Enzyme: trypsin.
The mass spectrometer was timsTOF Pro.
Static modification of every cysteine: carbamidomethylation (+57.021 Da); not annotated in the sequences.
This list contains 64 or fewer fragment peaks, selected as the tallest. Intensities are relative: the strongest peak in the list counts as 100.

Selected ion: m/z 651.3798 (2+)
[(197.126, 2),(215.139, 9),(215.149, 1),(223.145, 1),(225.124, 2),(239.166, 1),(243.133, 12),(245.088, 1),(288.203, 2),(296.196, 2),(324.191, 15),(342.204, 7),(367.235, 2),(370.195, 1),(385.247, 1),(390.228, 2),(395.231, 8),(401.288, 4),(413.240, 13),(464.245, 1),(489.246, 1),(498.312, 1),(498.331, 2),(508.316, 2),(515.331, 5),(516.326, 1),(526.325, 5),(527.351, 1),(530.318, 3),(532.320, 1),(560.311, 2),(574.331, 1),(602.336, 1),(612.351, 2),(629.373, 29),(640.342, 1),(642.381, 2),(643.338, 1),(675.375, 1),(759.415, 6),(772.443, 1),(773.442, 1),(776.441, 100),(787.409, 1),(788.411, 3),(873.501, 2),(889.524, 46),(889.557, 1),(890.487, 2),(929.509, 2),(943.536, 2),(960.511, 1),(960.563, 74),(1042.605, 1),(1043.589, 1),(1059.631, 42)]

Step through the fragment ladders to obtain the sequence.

Precursor: m/z 651.3798; charge: 2+; neutral mass: 1300.745 Da.

y ions: C-terminus first, starting mass water plus a proton (19.018):
y2 288.203: +269.185 = a gap that could be L/I + R
y3 401.288: +113.085 = L/I
y4 515.331: +114.043 = N
y5 629.373: +114.042 = N
y6 776.441: +147.068 = F
y7 889.524: +113.083 = L/I
y8 960.563: +71.039 = A
y9 1059.631: +99.068 = V
Taking the last y ion from MH+ leaves 242.12 = a gap that could be E + L/I, or K + N, or N + Q

b fragments, read from the N-terminus, starting with one proton (1.007):
b2 243.133: +242.126 = a gap that could be E + L/I, or K + N
b3 342.204: +99.071 = V
b4 413.240: +71.036 = A
b5 526.325: +113.085 = L/I

The steps fix (242.126 Da)VALFNNL(269.185 Da), where a mass stands for residues that they leave open. L stands for leucine or isoleucine, which have the same mass.

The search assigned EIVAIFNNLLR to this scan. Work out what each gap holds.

The gap of 242.126 is EI, calculated 242.127.
The gap of 269.185 is LR, calculated 269.185.
Calculated mass 1300.750 Da; observed 1300.745 Da.

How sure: very strong
What each peak is: 288.203 (y2) | 401.288 (y3) | 515.331 (y4) | 629.373 (y5) | 776.441 (y6) | 889.524 (y7) | 960.563 (y8) | 1059.631 (y9) | 530.318 (y9++) | 243.133 (b2) | 342.204 (b3) | 413.240 (b4) | 526.325 (b5) | 612.351 (y5-NH3) | 759.415 (y6-NH3) | 943.536 (y8-NH3) | 1042.605 (y9-NH3) | 225.124 (b2-H2O) | 324.191 (b3-H2O) | 395.231 (b4-H2O) | 508.316 (b5-H2O) | 215.139 (a2) | 385.247 (a4) | 498.331 (a5) | 642.381 (p-H2O++) | 489.246 (int IFNN)